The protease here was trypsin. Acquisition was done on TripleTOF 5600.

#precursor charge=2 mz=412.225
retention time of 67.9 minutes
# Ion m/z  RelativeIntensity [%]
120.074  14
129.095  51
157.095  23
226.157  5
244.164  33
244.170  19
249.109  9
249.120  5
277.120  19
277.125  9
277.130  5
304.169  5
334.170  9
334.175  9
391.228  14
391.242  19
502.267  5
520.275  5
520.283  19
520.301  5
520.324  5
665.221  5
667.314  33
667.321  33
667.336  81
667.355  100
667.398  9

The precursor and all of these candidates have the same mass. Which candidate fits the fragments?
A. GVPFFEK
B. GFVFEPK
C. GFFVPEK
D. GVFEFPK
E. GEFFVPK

The answer is D, GVFEFPK.

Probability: 0.95
Peak annotations: 157.095 b2 | 244.164 y2 | 304.169 b3 | 334.175 y5^2+ | 391.228 y3 | 502.267 y4-H2O | 520.275 y4 | 667.336 y5